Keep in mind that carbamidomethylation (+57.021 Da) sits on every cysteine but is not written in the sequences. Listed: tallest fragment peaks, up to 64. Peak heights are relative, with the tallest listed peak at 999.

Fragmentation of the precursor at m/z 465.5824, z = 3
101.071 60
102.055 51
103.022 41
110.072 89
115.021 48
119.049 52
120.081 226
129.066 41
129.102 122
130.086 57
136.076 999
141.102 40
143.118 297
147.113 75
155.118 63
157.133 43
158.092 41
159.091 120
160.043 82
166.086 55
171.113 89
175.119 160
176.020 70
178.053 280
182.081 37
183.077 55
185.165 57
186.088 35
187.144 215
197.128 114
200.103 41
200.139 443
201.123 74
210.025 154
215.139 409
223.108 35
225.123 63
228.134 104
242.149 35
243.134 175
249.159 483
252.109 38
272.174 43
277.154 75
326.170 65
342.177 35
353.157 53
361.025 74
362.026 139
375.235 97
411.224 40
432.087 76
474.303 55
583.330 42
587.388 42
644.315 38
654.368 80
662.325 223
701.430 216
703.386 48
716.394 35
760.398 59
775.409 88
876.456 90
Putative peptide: YIELTIGGHTYK [confident, 99%]
Modified residues: none
Molecular formula: C65H99N15O19
Calculated monoisotopic mass: 1393.7242 Da
Precursor error: +0.9 ppm
Share of listed intensity explained: 35%
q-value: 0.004
Stretches of unproven order: Y1-I2, E3-L4, G7-H9, T10-Y11
What each peak is:
101.071 60 n/a
102.055 51 immonium E
103.022 41 n/a
110.072 89 immonium H
115.021 48 n/a
119.049 52 n/a
120.081 226 n/a
129.066 41 n/a
129.102 122 y_1-H2O
130.086 57 y_1-NH3
136.076 999 immonium Y
141.102 40 n/a
143.118 297 n/a
147.113 75 y_1
155.118 63 n/a
157.133 43 n/a
158.092 41 n/a
159.091 120 n/a
160.043 82 n/a
166.086 55 n/a
171.113 89 n/a
175.119 160 n/a
176.020 70 n/a
178.053 280 n/a
182.081 37 n/a
183.077 55 n/a
185.165 57 n/a
186.088 35 n/a
187.144 215 n/a
197.128 114 n/a
200.103 41 n/a
200.139 443 n/a
201.123 74 n/a
210.025 154 n/a
215.139 409 n/a
223.108 35 n/a
225.123 63 n/a
228.134 104 int. IGG
242.149 35 n/a
243.134 175 n/a
249.159 483 a_2
252.109 38 int. GGH
272.174 43 n/a
277.154 75 b_2
326.170 65 n/a
342.177 35 n/a
353.157 53 int. GGHT
361.025 74 n/a
362.026 139 n/a
375.235 97 n/a
411.224 40 y_3
432.087 76 n/a
474.303 55 n/a
583.330 42 n/a
587.388 42 n/a
644.315 38 y_6-H2O
654.368 80 n/a
662.325 223 y_6
701.430 216 n/a
703.386 48 n/a
716.394 35 n/a
760.398 59 n/a
775.409 88 y_7
876.456 90 y_8

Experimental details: Organism: Macrostomum lignano. The sample: strain: DV1; material: adhesive footprints. The digesting enzyme was trypsin. Instrument = Q Exactive; fragmentation = HCD.